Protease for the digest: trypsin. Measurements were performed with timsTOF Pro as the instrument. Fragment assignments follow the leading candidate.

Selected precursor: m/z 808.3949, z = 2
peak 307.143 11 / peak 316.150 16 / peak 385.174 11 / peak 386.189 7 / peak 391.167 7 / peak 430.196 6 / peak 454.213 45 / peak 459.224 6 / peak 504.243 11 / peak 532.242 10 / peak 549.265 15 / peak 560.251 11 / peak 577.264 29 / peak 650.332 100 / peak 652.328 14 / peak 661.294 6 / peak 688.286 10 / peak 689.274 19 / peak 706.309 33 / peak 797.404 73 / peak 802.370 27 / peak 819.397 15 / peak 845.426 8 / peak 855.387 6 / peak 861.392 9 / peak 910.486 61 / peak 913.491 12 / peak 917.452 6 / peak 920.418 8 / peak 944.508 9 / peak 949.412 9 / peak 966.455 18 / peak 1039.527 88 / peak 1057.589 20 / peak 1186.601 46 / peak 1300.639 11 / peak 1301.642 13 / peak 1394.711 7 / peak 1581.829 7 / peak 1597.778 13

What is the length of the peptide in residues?
It contains 13 residues.

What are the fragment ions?
mz,ion
307.143,y2
454.213,y3
650.332,y5
797.404,y6
910.486,y7
1039.527,y8
1186.601,y9
1300.639,y10
316.150,b3
430.196,b4
577.264,b5
706.309,b6
819.397,b7
966.455,b8
688.286,b6-H2O
689.274,b6-NH3
802.370,b7-NH3
549.265,a5
504.243,int(INFE)
1301.642,y10 isotope

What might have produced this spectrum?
{"SDINFELFPVFC(cam)K": "firm, 99%"}

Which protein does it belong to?
Response regulator receiver protein (Fjoh_2083, A5FI58), residues 121 to 133.